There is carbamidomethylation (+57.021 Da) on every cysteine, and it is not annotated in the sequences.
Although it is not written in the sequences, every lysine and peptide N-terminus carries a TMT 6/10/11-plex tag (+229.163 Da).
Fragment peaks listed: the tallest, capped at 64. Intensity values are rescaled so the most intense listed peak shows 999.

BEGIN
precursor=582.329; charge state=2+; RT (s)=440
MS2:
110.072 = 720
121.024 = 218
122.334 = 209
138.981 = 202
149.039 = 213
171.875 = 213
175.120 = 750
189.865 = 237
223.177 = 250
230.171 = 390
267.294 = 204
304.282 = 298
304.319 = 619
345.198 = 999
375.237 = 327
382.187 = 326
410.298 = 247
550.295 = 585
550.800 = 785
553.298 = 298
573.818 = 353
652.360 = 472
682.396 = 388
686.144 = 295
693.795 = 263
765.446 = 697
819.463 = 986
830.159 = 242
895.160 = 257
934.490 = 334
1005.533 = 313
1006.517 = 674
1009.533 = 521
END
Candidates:
1. DHAVLHSR | 99%
PTMs: only the fixed ones
Explained intensity: 46%
Ion assignments:
110.072  immonium H
175.120  y1
230.171  cleaved tag
345.198  b1
382.187  y3-17
553.298  b3
573.818  precursor-17^2
652.360  b4
682.396  y6
765.446  b5
819.463  y7

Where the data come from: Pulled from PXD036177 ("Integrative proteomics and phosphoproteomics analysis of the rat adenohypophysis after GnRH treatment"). Sample species: Rattus norvegicus. Sample conditions: material: adenohypophysis; multiplexed conditions: negative control and GnRH (gonadorelin) treated. Proteins were cut into peptides with trypsin. Instrument = Q Exactive HF; fragmentation = HCD.